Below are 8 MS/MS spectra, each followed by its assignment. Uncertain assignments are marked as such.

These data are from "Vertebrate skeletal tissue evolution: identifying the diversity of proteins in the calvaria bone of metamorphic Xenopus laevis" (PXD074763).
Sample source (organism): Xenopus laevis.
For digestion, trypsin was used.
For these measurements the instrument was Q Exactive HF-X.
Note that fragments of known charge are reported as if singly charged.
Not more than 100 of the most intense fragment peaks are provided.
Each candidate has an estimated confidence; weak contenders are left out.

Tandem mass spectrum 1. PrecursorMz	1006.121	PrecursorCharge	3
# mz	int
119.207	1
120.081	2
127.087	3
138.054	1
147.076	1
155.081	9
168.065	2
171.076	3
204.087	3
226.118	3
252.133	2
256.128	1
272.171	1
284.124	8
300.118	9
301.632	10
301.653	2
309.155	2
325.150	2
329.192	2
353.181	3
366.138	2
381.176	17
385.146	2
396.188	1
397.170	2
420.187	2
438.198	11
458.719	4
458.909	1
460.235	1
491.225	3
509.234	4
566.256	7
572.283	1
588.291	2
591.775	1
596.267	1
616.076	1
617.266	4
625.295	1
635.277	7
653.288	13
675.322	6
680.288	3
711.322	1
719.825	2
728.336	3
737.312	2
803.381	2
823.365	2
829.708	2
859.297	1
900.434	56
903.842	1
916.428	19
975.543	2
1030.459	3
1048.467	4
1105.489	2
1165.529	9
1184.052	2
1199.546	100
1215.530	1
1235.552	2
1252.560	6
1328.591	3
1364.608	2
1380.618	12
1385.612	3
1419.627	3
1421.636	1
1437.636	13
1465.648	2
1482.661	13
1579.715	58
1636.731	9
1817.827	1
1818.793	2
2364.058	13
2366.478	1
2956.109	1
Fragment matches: 272.17 = y2; 329.19 = y3; 460.24 = y4; 588.29 = y6; 675.32 = y7; 803.38 = y9; 916.43 = y10; 458.72 = y10 2+; 1199.55 = y13; 1328.59 = y14; 1385.61 = y15; 1482.66 = y16; 1579.72 = y17; 1636.73 = y18; 2364.06 = y25; 155.08 = b2; 252.13 = b3; 309.16 = b4; 509.23 = b6; 566.26 = b7; 653.29 = b8; 823.37 = b10; 1048.47 = b12; 1105.49 = b13; 1252.56 = b14; 1380.62 = b15; 1437.64 = b16; 1465.65 = y16-NH3; 491.23 = b6-H2O; 635.28 = b8-H2O; 1030.46 = b12-H2O; 1419.63 = b16-H2O; 127.09 = a2; 625.30 = a8; 171.08 = int GP[Oxidation]; 226.12 = int PQ; 284.12 = int PGE; 300.12 = int GEP[Oxidation]; 381.18 = int PPGE; 396.19 = int P[Oxidation]GPQ; 397.17 = int PGEP[Oxidation]; 438.20 = int PGEPG; 120.08 = imm F
Plausible peptides: {"GPPGP[Oxidation]SGSP[Oxidation]GPQGFQGPPGEPGEP[Oxidation]GASGAMGPR": "70%", "another sequence or form": "30%"}

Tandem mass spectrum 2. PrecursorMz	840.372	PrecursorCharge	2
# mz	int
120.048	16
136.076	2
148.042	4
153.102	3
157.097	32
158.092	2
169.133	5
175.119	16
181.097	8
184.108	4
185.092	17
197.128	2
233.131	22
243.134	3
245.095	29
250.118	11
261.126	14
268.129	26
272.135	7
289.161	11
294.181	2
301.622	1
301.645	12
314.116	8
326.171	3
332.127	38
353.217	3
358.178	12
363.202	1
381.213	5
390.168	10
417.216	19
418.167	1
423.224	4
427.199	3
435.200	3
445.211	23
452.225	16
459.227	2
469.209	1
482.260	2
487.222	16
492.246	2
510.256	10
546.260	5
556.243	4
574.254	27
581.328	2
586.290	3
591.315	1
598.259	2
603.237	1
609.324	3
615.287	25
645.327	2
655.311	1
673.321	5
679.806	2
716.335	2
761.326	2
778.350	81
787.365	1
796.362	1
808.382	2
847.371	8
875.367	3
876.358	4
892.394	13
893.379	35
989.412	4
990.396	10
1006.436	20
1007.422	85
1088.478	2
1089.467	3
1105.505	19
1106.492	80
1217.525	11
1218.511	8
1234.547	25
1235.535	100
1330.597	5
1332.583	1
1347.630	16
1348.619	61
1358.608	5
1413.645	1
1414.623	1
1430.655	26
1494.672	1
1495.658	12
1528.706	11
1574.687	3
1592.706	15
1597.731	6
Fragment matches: 175.12 = y1; 289.16 = y2; 452.23 = y3; 615.29 = y4; 778.35 = y5; 893.38 = y6; 1007.42 = y7; 1106.49 = y8; 1235.54 = y9; 1348.62 = y10; 1495.66 = y11; 1592.71 = y12; 185.09 = b2; 332.13 = b3; 445.21 = b4; 574.25 = b5; 673.32 = b6; 787.37 = b7; 158.09 = y1-NH3; 272.14 = y2-NH3; 435.20 = y3-NH3; 598.26 = y4-NH3; 761.33 = y5-NH3; 876.36 = y6-NH3; 990.40 = y7-NH3; 1089.47 = y8-NH3; 1217.53 = y9-H2O; 1218.51 = y9-NH3; 1330.60 = y10-H2O; 1528.71 = y12-CH4SO; 1574.69 = y12-H2O; 268.13 = b3-CH4SO; 314.12 = b3-H2O; 381.21 = b4-CH4SO; 427.20 = b4-H2O; 510.26 = b5-CH4SO; 556.24 = b5-H2O; 609.32 = b6-CH4SO; 655.31 = b6-H2O; 157.10 = a2; 417.22 = a4; 546.26 = a5; 645.33 = a6; 233.13 = int M[Oxidation]I-CO; 243.13 = int IE; 245.10 = int PM[Oxidation]; 261.13 = int M[Oxidation]I; 358.18 = int PM[Oxidation]I; 390.17 = int M[Oxidation]IE; 487.22 = int PM[Oxidation]IE; 586.29 = int PM[Oxidation]IEV; 136.08 = imm Y
Plausible peptides: {"SPM[Oxidation]IEVNN[Deamidated]YYYNR": "95%", "SPM[Oxidation]IEVN[Deamidated]NYYYNR": "5%"}
The peaks do not settle the modification site.
Modifications: oxidation on M3 and deamidation on N8
Cleavages seen: 12 of 12

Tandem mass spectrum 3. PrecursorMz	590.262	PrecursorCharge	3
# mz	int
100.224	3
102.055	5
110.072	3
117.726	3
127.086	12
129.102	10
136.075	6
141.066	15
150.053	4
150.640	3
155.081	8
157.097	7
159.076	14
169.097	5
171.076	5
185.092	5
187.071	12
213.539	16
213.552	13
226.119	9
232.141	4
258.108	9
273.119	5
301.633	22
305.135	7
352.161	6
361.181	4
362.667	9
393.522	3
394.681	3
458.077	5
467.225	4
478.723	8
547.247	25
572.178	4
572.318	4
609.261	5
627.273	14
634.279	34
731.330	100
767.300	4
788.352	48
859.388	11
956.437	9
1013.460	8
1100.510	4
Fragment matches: 232.14 = y2; 361.18 = y3; 547.25 = y5; 634.28 = y6; 731.33 = y7; 788.35 = y8; 394.68 = y8 2+; 859.39 = y9; 956.44 = y10; 478.72 = y10 2+; 1013.46 = y11; 187.07 = b2; 159.08 = a2; 127.09 = int GP-CO; 155.08 = int GP; 157.10 = int PS-CO; 169.10 = int PA; 171.08 = int P[Oxidation]G; 185.09 = int PS; 226.12 = int AGP; 258.11 = int P[Oxidation]GS; 273.12 = int GSAG; 467.23 = int PSGPAG; 102.06 = imm E
Plausible peptides: {"GEP[Oxidation]GSAGPSGPAGPSGEEGR": "65%", "another sequence or form": "35%"}

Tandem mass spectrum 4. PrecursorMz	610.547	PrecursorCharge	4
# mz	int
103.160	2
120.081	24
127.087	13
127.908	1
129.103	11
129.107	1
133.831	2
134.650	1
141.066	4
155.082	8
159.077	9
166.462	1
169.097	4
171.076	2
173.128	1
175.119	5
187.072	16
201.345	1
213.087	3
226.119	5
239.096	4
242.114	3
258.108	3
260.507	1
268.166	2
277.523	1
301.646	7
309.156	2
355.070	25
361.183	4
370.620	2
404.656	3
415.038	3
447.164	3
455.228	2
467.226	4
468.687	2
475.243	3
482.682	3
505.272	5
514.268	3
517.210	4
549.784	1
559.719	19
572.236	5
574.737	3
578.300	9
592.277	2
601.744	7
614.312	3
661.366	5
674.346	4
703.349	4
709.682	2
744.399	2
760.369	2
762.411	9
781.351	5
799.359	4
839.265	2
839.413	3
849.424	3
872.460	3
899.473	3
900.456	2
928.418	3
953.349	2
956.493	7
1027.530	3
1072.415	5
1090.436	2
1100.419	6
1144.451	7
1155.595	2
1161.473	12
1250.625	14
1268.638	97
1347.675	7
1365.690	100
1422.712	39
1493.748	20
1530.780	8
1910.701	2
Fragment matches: -
Plausible peptides: none found

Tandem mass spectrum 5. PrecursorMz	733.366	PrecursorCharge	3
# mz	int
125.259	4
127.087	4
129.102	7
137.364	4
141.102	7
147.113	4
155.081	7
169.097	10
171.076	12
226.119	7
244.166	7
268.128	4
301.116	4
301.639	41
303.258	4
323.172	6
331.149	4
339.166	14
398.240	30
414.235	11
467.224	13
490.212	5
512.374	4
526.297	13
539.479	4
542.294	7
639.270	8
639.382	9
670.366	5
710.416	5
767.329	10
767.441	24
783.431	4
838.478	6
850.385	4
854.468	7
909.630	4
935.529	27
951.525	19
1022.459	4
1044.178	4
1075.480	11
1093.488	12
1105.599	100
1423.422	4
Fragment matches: 147.11 = y1; 244.17 = y2; 398.24 = y4; 526.30 = y6; 639.38 = y7; 710.42 = y8; 767.44 = y9; 838.48 = y10; 935.53 = y11; 1105.60 = y13; 301.12 = b4; 639.27 = b8; 767.33 = b10; 1022.46 = b13; 1093.49 = b14; 129.10 = y1-H2O; 1075.48 = b14-H2O; 127.09 = int GP-CO; 141.10 = int PA-CO; 155.08 = int GP; 169.10 = int PA; 171.08 = int P[Oxidation]G; 226.12 = int AGP; 268.13 = int GPP[Oxidation]; 323.17 = int APGP; 339.17 = int AGPP[Oxidation]; 467.22 = int PP[Oxidation]GAAG
Plausible peptides: {"GDAGPP[Oxidation]GAAGPTGAP[Oxidation]GPAGALGAPGPK": "65%", "another sequence or form": "35%"}

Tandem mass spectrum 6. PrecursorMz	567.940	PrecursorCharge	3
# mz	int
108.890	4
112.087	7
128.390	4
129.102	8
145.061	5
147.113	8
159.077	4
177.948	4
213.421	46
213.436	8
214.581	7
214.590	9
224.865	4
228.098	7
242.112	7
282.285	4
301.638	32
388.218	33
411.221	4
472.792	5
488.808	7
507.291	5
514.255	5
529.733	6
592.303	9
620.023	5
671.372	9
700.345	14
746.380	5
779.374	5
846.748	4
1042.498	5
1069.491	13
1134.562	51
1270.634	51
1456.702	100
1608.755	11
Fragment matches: 147.11 = y1; 388.22 = y4; 671.37 = y7; 592.30 = y12 2+; 1270.63 = y13; 700.35 = y14 2+; 1456.70 = y15; 779.37 = y16 2+; 145.06 = b2; 129.10 = y1-H2O; 228.10 = b3-H2O; 159.08 = int TG; 242.11 = int P[Oxidation]GA; 112.09 = imm R-NH3
Plausible peptides: {"GSTGESGRP[Oxidation]GEP[Oxidation]GLP[Oxidation]GAK": "35%", "another sequence or form": "65%"}

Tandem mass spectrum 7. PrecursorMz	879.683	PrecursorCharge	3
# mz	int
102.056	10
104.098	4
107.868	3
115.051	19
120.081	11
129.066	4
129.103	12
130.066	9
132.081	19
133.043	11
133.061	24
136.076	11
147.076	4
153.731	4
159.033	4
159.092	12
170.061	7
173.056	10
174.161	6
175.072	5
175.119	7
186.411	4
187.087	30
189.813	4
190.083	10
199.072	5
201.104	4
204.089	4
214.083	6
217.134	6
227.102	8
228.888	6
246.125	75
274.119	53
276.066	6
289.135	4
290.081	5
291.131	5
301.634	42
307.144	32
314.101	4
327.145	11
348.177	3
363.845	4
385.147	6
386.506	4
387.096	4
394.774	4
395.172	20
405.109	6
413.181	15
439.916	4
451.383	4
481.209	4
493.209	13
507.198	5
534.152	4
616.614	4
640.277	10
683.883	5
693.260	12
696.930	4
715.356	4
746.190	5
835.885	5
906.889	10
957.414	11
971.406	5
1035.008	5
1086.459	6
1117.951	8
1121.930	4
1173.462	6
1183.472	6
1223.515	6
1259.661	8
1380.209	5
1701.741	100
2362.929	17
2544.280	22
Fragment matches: 307.14 = y2; 493.21 = y4; 640.28 = y5; 957.41 = y7; 1086.46 = y8; 1223.52 = y9; 1701.74 = y13; 1117.95 = y17 2+; 274.12 = b2; 129.10 = y1-H2O; 289.14 = y2-H2O; 906.89 = y14-H2O 2+; 971.41 = y15-H2O 2+; 1173.46 = y18-H2O 2+; 385.15 = b3-H2O; 246.13 = a2; 227.10 = int EP; 276.07 = int DC[Carbamidomethyl]; 290.08 = int C[Carbamidomethyl]E; 387.10 = int EDC[Carbamidomethyl]-H2O; 405.11 = int EDC[Carbamidomethyl]; 534.15 = int EDC[Carbamidomethyl]E; 102.06 = imm E; 120.08 = imm F; 133.04 = imm C(cam); 159.09 = imm W
Plausible peptides: {"SWEDC[Carbamidomethyl]EEPFSFHEW[Dioxidation]VFGEC[Carbamidomethyl]K": "40%", "another sequence or form": "60%"}

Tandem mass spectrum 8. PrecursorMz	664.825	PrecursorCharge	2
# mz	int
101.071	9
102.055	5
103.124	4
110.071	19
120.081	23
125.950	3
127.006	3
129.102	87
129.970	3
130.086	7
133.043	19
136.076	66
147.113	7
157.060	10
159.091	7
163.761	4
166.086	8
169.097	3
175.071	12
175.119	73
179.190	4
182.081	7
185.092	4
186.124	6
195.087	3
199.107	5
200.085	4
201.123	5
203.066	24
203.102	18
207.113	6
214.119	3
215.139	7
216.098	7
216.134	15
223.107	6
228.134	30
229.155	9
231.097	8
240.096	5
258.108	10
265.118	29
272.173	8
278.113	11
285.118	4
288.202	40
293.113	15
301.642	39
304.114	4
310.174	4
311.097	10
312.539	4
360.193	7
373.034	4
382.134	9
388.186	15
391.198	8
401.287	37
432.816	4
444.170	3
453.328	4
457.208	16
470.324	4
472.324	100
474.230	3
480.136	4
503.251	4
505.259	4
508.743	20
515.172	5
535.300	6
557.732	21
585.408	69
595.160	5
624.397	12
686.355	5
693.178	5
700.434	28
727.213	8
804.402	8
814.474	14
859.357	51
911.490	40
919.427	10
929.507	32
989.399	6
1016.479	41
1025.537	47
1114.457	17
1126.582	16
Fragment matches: 175.12 = y1; 288.20 = y2; 401.29 = y3; 472.32 = y4; 585.41 = y5; 700.43 = y6; 814.47 = y7; 911.49 = y8; 1025.54 = y9; 1126.58 = y10; 203.07 = b2; 304.11 = b3; 515.17 = b5; 727.21 = b7-NH3; 175.07 = a2
Plausible peptides: {"SDTND[Dehydrated]NDIALLR": "85%", "another sequence or form": "15%"}
Modifications: dehydration on D5
Cleavages seen: 10 of 11